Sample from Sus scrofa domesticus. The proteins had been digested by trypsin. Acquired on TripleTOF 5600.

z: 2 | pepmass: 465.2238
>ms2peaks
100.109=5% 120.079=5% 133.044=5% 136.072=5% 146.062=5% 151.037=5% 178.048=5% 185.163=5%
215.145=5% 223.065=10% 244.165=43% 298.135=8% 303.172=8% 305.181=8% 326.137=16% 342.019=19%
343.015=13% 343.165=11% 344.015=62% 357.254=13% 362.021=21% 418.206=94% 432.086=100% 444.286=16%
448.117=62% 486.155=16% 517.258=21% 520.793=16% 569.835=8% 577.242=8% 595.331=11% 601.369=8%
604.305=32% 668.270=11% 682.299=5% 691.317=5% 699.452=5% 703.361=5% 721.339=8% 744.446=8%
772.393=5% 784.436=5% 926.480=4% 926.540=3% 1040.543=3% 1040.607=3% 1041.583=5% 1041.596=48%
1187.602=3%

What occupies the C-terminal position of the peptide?
Lysine, written K.

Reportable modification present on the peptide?
Yes, the following: cyclisation to pyroglutamate on the N-terminus and carbamidomethylation on C4.

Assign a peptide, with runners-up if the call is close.
[Gln->pyro-Glu]-QDVC[Carbamidomethyl]SLPK, firm, 99%

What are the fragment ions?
[(133.04, "C(cam) immonium"), (244.17, "y2"), (326.14, "b3"), (357.25, "y3"), (444.29, "y4"), (668.27, "b6-H2O")]

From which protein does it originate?
Pancreatic trypsin inhibitor (PTI, A0A8D0PCG2), residues 131 to 138; the same sequence is also encoded elsewhere (other genes: 6).